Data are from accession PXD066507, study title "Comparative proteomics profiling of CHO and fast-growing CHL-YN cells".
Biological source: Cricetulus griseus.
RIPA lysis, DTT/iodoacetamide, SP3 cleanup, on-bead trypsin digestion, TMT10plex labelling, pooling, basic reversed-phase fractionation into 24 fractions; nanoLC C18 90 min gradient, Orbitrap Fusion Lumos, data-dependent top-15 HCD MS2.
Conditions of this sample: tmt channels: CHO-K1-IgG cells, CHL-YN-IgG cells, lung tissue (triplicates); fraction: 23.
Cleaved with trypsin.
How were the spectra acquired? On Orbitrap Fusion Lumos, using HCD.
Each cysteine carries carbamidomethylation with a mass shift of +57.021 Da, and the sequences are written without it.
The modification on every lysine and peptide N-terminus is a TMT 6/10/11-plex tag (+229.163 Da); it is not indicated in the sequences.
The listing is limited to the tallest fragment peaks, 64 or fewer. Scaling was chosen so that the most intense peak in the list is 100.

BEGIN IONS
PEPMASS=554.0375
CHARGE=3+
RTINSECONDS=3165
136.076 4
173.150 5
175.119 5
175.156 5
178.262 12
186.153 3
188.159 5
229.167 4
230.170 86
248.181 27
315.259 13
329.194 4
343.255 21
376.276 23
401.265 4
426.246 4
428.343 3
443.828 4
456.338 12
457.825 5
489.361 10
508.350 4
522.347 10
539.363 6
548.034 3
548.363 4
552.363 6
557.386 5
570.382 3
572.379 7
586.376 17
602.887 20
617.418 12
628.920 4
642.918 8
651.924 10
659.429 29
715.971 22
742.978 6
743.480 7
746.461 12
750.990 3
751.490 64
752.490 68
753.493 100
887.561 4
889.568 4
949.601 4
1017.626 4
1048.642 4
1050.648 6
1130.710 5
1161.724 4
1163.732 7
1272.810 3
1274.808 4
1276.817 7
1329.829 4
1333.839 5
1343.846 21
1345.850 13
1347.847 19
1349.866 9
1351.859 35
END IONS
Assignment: LLTKEQLK
Reliability: 99%
Alternatives: none
Modified residues: only the fixed ones | Chemical formula: C68[13C]12H141N14[15N]3O19 | Calculated monoisotopic mass: 1659.0903 Da | Error: +0.2 ppm | Backbone bonds with an ion: 7 of 7 | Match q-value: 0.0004 | Precursor neutral mass: 1659.091 Da | Stretches of unproven order: none
Fragment annotation: tag ion = 230.170; y7++ = 659.429; y1 = 376.276; b1 = 343.255; y6++ = 602.887; b6++ = 586.376; a1 = 315.259; b2 = 456.338; y3 = 617.418; y4 = 746.461; y2 = 489.361; b5++ = 522.347; b7++ = 642.918; y5++ = 552.363; b3 = 557.386; b4++ = 457.825; precursor-NH3+++ = 548.363; a2 = 428.343; precursor-H2O+++ = 548.034